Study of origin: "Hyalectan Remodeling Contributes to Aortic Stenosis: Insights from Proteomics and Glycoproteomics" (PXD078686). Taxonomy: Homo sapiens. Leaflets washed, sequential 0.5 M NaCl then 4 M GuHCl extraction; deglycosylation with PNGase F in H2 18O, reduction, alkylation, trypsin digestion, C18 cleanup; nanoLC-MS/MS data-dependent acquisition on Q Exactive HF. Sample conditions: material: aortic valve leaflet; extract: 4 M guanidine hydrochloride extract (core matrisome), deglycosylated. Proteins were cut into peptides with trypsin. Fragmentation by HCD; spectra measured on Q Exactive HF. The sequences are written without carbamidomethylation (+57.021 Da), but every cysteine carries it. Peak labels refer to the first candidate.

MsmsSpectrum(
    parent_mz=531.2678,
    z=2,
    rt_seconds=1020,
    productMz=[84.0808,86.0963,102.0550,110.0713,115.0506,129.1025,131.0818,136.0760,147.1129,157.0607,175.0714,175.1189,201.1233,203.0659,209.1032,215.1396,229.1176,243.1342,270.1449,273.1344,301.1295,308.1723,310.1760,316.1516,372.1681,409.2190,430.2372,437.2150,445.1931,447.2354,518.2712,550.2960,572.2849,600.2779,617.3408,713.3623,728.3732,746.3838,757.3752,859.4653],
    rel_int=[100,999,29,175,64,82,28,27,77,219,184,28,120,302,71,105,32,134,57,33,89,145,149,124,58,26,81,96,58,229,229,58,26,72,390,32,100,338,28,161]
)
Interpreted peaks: 84.0808 is immonium K-NH3 | 86.0963 is immonium L/I | 102.0550 is immonium E | 110.0713 is immonium H | 129.1025 is y(1)-H2O | 136.0760 is immonium Y | 147.1129 is y(1) | 175.0714 is a(2) | 201.1233 is internal-DL-CO | 203.0659 is b(2) | 209.1032 is internal-AH | 215.1396 is internal-LE-CO | 229.1176 is internal-DL | 243.1342 is internal-LE | 273.1344 is internal-HY-CO | 301.1295 is internal-HY | 308.1723 is internal-VAH | 310.1760 is y(2) | 316.1516 is b(3) | 372.1681 is internal-AHY | 430.2372 is y(7)^2+ | 437.2150 is internal-EVAH | 445.1931 is b(4) | 447.2354 is y(3) | 518.2712 is y(4) | 617.3408 is y(5) | 728.3732 is y(6)-H2O | 746.3838 is y(6) | 859.4653 is y(7)
Peptide: SDLEVAHYK (99%)
Chemical formula: C47H72N12O16 | Cleavages seen: 7 of 8 | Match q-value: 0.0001 | Precursor neutral mass: 1060.521 Da